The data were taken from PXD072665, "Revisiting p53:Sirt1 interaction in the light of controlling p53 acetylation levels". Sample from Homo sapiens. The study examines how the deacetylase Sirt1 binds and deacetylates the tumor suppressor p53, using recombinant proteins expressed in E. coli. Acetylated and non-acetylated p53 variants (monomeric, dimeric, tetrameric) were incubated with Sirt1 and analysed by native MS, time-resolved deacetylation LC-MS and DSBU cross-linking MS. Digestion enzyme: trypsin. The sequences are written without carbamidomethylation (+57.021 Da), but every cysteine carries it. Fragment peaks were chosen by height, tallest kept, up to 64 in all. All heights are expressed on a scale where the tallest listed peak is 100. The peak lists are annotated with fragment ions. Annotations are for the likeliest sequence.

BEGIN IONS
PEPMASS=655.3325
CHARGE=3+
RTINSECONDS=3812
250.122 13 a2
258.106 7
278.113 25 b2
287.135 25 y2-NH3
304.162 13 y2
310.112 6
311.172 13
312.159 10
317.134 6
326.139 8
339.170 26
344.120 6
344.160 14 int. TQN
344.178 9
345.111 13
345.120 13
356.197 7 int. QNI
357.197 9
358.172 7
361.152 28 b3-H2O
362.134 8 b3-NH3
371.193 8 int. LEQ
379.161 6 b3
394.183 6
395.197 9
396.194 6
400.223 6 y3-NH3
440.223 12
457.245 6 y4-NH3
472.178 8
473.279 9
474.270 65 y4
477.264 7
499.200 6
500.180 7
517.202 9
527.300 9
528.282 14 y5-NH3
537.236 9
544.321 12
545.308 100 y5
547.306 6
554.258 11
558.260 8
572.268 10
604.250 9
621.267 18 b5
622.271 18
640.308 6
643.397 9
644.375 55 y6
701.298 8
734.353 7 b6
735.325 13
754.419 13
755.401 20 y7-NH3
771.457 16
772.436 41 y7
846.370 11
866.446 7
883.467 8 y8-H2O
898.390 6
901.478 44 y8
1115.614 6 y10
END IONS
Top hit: NYTQNIDTLEQVAGIQ[+0.9840]R - secure, 99%
Modifications: deamidation on Q16; Chemical formula: C83H134N24O31; Intensity explained: 58%; Backbone bonds with an ion: 11 of 16; Protein: NAD-dependent protein deacetylase sirtuin-1 (SIRT1, Q96EB6); Protein positions: 342-358; Species: Homo sapiens; Residues whose order the peaks leave open: N1-Y2, Q4-N5, T8-L9, G14-I15, Q16-R17